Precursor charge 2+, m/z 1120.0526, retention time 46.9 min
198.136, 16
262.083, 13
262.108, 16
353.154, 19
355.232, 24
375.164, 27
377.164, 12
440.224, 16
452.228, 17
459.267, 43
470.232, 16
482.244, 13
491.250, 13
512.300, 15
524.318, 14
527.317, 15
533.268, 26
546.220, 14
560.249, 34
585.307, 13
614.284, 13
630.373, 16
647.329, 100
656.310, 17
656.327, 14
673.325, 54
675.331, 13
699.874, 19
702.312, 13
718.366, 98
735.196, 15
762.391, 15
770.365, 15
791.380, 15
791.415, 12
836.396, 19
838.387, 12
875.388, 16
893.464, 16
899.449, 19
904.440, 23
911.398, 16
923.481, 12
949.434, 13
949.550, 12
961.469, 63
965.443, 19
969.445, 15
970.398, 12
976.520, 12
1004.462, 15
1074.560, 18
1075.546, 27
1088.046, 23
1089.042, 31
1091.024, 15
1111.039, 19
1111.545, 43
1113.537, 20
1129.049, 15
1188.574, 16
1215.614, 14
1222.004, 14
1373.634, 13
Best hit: M(+15.99)NIGQIYETVLGWAGMNLGR
Probability: 0.99
Modified residues: oxidation on M1; Chemical formula: C98H155N27O29S2; Theoretical neutral mass: 2238.0925 Da; Error: -0.8 ppm; Explained intensity: 45%; Backbone bonds with an ion: 12 of 19; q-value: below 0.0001; Neutral mass: 2238.091 Da
Ions assigned: y6 = 647.329 | y7 = 718.366 | y9 = 961.469 | b6 = 673.325 | y4 = 459.267 | parent-NH3(2+) = 1111.545 | b5 = 560.249 | b3 = 375.164 | y8 = 904.440 | parent-CH4SO(2+) = 1088.046 | b7 = 836.396 | parent-H2O(2+) = 1111.039 | b8 = 965.443 | y10 = 1074.560 | b6-NH3 = 656.310 | b2 = 262.083

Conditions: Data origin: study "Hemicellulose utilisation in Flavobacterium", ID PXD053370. Taxon: Flavobacterium sp. F52. Conditions of this sample: strain: DSM2064 (UW101); material: whole cells; medium: minimal A medium with xyloglucan. Proteolytic enzyme: trypsin. Instrument of acquisition: Orbitrap Fusion.